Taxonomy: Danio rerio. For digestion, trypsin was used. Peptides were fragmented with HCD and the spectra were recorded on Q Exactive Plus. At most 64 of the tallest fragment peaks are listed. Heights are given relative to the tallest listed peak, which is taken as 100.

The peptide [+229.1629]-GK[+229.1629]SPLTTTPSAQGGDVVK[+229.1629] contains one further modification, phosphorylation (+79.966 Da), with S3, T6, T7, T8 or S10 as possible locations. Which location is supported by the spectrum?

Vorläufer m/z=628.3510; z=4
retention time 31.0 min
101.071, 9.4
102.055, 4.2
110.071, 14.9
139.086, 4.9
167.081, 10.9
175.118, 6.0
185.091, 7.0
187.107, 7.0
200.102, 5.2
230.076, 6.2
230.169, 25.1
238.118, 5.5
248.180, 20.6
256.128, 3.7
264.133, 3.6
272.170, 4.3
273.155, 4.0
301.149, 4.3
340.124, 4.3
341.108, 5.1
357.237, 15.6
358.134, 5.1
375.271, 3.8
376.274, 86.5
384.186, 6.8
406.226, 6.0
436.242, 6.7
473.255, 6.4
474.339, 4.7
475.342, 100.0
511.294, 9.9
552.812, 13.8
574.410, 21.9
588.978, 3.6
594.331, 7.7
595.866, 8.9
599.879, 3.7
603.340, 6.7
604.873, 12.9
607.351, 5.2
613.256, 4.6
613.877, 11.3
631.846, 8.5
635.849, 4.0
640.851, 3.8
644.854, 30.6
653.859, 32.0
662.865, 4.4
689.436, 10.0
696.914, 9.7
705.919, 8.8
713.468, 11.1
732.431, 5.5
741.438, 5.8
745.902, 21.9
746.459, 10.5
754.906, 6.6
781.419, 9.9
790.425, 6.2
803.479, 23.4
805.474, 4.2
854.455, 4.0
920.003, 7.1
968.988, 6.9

A modification at S3 accounts for b3^2+ at 406.226 and b5^2+ at 511.294, whereas one at T6 does not. Compatible with b3^2+ at 406.226 and b5^2+ at 511.294: S3. Not compatible: T7. Agreement with b3^2+ at 406.226 and b5^2+ at 511.294 is found for S3 but not for T8. S3 bears the modification, and the peptide is [+229.1629]-GK[+229.1629]S[+79.9663]PLTTTPSAQGGDVVK[+229.1629].

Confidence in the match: 99%
Fragment assignments: y2 475.34 | y1 376.27 | b8-18^2+ 653.86 | cleaved tag 230.17 | y6 803.48 | b10-18^2+ 745.90 | y3 574.41 | b3-98^2+ 357.24 | b6-18^2+ 552.81 | b8-98^2+ 613.88 | b3-98 713.47 | int. PS-18 167.08 | y5 746.46 | y4 689.44 | b11-18^2+ 781.42 | b5^2+ 511.29 | imm Q 101.07 | b10-98^2+ 705.92 | b15-98^2+ 920.00 | int. PS 185.09 | b15^2+ 968.99 | int. PSAQ 384.19 | b7-18^2+ 603.34 | b10^2+ 754.91 | b11^2+ 790.43 | int. GGD 230.08 | b3^2+ 406.23 | b11-98^2+ 741.44 | int. PSA-18 238.12 | int. AQ 200.10 | int. QGGD 358.13 | b8^2+ 662.87 | y11-17^2+ 635.85 | b12^2+ 854.46 | int. PSA 256.13